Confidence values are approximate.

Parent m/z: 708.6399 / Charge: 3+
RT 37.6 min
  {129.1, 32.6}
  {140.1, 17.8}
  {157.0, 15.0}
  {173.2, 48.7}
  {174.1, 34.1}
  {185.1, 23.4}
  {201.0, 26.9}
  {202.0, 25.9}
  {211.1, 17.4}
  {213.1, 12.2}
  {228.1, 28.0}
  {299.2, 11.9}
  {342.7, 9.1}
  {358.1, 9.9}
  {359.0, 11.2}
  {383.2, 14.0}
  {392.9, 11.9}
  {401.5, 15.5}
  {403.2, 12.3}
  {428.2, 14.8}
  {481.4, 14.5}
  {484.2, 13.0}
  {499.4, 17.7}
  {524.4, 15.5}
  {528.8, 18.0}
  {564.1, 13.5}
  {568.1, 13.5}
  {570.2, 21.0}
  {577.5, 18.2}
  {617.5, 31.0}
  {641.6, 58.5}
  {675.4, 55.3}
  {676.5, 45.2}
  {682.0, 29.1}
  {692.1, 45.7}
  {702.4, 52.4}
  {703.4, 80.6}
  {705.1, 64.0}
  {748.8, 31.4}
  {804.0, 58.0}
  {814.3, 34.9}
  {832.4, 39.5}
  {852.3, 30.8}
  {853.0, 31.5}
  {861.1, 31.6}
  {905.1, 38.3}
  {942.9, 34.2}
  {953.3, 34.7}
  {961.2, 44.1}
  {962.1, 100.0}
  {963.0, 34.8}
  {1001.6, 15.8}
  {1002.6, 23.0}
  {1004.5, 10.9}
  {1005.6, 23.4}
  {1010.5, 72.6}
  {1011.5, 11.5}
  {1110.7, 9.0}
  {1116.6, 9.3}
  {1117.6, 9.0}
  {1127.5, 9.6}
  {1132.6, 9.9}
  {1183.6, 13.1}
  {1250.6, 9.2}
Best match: NSNSDGWESWEGASGEGRAK
Conf.: good, 90%
Modifications: none; Molecular formula: C87H126N28O35; Monoisotopic mass: 2122.8940 Da; Precursor error: +1.8 ppm; Bonds covered: 9 of 19; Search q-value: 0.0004; Source protein: ADP-ribosylation factor GTPase-activating protein 1 (Arfgap1, Q9EPJ9); Protein positions: 376-395; Protein's organism: Mus musculus; Neutral mass: 2122.898 Da; Residues whose order the peaks leave open: G6-W10, A13-S14, G15-K20
Fragment annotation: 617.5 y6 | 832.4 y9 | 481.4 y10^2+ | 804.0 y15^2+ | 861.1 y16^2+ | 905.1 y17^2+ | 962.1 y18^2+ | 641.6 y18^3+ | 1005.6 y19^2+ | 403.2 b4 | 675.4 b12^2+ | 129.1 y1-H2O | 201.0 y2-NH3 | 185.1 b2-NH3

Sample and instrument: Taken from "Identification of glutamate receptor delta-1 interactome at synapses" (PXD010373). Organism of origin: Mus musculus. Cleavage enzyme: trypsin. Spectra were recorded on Orbitrap Fusion Lumos using HCD fragmentation. Fragment m/z values are accurate only to about 0.5.